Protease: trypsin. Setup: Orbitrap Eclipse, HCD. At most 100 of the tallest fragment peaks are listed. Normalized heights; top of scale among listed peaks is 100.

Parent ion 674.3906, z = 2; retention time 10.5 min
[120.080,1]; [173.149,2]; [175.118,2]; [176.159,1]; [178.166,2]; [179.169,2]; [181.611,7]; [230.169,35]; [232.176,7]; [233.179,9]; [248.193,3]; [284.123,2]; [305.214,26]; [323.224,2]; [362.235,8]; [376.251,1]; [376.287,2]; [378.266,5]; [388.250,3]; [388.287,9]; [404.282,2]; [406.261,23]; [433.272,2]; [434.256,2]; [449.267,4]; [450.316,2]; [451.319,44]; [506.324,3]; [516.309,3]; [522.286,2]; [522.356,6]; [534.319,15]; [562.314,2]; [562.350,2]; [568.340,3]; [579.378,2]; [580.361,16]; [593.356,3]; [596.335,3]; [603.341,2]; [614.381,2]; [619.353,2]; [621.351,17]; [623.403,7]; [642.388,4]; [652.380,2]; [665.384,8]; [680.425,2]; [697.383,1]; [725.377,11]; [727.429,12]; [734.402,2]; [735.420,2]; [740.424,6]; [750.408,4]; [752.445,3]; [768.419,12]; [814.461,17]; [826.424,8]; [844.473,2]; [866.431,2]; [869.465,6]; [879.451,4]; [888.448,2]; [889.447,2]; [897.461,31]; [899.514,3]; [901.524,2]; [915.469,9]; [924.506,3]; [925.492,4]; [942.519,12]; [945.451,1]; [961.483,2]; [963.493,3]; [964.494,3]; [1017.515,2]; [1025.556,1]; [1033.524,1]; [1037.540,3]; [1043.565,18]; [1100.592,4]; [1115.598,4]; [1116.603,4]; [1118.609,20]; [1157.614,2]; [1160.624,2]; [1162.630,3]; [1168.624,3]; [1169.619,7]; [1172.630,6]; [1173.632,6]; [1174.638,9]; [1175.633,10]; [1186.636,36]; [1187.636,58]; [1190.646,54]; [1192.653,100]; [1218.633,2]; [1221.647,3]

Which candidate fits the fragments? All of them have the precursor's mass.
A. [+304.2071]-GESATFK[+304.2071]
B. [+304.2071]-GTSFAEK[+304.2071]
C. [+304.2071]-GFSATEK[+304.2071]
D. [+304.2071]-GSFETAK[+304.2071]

D, [+304.2071]-GSFETAK[+304.2071]. Count the b and y ions that match: 4 for A, 6 for B, 7 for C and 11 for D.

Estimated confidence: 0.99
Peak annotations:
* 451.319 = y1
* 897.461 = b6
* 305.214 = whole tag
* 725.377 = b4
* 665.384 = precursor-H2O++
* 362.235 = b1
* 826.424 = b5
* 623.403 = y3
* 869.465 = a6
* 522.356 = y2
* 879.451 = b6-H2O
* 449.267 = b2
* 596.335 = b3
* 752.445 = y4
* 899.514 = y5
* 568.340 = a3
* 735.420 = y4-NH3
* 697.383 = a4
* 120.080 = imm(F)